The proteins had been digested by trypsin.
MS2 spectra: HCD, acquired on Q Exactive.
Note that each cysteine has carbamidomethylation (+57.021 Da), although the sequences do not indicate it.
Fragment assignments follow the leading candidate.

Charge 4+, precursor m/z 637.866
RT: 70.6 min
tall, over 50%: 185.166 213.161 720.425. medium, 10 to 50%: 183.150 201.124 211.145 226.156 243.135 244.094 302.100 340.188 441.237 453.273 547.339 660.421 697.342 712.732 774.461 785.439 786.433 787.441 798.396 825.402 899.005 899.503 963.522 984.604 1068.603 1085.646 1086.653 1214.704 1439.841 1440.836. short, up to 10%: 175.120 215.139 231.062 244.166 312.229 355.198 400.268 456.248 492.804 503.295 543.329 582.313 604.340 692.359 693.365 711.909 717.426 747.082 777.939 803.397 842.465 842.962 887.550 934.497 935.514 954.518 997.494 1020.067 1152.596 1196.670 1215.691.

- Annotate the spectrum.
  244.166 y2 +PK; 400.268 y3 +R; 547.339 y4 +F; 660.421 y5 +L; 774.461 y6 +N; 887.550 y7 +L; 984.604 y8 +P; 492.804 y8(2+); 1085.646 y9 +T; 543.329 y9(2+); 1214.704 y10 +E; 1439.841 y12 +PK; 720.425 y12(2+); 777.939 y13(2+) +D; 842.465 y14(2+) +E; 899.005 y15(2+) +L; 963.522 y16(2+) +E; 1020.067 y17(2+) +L; 1068.603 y18(2+) +P; 712.732 y18(3+); 213.161 b2 +VL; 312.229 b3 +V; 226.156 y2-H2O; 711.909 y12-NH3(2+); 954.518 y16-H2O(2+); 185.166 a2; 183.150 internal PL-CO; 201.124 internal VT; 211.145 internal PL; 215.139 internal LE-CO; 243.135 internal LE; 340.188 internal PLE; 355.198 internal PKE; 441.237 internal TPLE; 453.273 internal PLEL; 456.248 internal PKET; 582.313 internal PLELE; 697.342 internal PLELED; 842.962 y14(2+) isotope; 899.503 y15(2+) isotope; 1086.653 y9 isotope; 1440.836 y12 isotope

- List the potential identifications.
  VLVTPLELEDPKETPLNLFRPK (0.99)

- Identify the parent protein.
  Ferredoxin--NADP reductase, root isozyme 1, chloroplastic (RFNR1, Q9M0V6, Arabidopsis thaliana), residues 72 to 93 (other genes whose proteins hold it: 1).

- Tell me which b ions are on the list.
  b2 and b3.

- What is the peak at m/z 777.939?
  The peak at m/z 777.939 is the ion y13(2+), which here means the last 13 residues (DPKETPLNLFRPK), charge 2+.